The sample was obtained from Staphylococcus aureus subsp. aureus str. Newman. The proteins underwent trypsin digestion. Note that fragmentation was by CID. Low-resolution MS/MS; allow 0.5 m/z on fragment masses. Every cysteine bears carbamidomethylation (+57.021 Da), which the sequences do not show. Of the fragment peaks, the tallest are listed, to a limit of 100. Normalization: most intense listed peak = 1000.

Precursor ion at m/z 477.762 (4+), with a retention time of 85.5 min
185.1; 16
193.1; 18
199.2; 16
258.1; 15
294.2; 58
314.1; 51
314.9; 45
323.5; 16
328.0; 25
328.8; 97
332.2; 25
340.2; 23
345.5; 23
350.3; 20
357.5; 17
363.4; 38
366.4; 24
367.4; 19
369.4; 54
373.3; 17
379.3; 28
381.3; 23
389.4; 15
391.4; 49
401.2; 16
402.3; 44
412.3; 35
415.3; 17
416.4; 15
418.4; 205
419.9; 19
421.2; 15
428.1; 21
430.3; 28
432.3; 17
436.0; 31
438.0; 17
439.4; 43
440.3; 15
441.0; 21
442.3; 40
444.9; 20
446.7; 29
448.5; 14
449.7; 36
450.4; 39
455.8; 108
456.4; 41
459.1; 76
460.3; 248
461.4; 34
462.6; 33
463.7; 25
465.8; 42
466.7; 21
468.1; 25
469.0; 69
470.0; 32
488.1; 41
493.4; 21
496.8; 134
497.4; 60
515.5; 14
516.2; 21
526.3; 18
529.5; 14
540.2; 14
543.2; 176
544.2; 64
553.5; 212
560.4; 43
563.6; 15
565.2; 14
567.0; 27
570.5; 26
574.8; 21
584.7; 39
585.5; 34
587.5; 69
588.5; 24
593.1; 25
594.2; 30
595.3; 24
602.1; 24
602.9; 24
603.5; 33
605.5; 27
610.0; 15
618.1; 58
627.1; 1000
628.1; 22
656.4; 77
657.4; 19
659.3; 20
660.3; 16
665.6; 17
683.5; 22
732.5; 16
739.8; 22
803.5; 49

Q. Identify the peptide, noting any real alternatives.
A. DDAQIIFIDTPGIHKPK (confidence 99%)

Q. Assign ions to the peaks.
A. y9^2+ (496.8), y10^2+ (553.5), y11^2+ (627.1), y11^3+ (418.4), b4 (430.3), b5 (543.2), b6 (656.4), b6^2+ (328.8), b7 (803.5), b5 M+1 (544.2), b6 M+1 (657.4)

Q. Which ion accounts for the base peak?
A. The ion observed at m/z 627.1 is y11^2+. It represents the last 11 residues (FIDTPGIHKPK), charge 2+.

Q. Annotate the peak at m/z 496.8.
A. That's y9^2+ at m/z 496.8, in other words the last 9 residues (DTPGIHKPK), charge 2+.